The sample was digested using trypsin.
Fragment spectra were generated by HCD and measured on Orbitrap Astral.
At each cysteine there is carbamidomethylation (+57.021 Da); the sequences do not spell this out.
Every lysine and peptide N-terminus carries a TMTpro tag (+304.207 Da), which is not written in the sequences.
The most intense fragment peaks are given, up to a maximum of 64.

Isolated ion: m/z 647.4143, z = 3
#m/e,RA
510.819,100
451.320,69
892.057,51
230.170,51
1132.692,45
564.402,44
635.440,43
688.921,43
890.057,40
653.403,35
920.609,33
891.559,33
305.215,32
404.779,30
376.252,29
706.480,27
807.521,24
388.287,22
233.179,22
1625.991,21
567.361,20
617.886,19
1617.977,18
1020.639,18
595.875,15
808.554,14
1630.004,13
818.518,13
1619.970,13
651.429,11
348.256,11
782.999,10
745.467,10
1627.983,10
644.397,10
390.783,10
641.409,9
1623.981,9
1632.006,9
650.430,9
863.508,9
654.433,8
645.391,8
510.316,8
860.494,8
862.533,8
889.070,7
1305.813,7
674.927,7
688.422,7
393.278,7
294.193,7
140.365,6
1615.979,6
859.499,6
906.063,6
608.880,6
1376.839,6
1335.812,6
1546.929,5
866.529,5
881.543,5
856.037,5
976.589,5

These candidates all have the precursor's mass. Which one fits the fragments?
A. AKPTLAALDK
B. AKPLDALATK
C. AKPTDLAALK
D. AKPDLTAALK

Option: D; peptide: AKPDLTAALK. Matches among the b and y ions: 7 for A, 9 for B, 15 for C and 20 for D.

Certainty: near certain
Identified fragments: [(451.320, "y1 +K"), (564.402, "y2 +L"), (635.440, "y3 +A"), (706.480, "y4 +A"), (807.521, "y5 +T"), (920.609, "y6 +L"), (1132.692, "y8 +PD"), (782.999, "y9^2 +K"), (376.252, "b1 +A"), (808.554, "b2 +K"), (404.779, "b2^2"), (1020.639, "b4 +PD"), (510.819, "b4^2"), (567.361, "b5^2 +L"), (617.886, "b6^2 +T"), (1305.813, "b7 +A"), (653.403, "b7^2"), (1376.839, "b8 +A"), (688.921, "b8^2"), (745.467, "b9^2 +L"), (608.880, "b6-18^2"), (644.397, "b7-18^2"), (348.256, "a1"), (641.409, "p-18^3"), (645.391, "internal KPD"), (305.215, "intact tag")]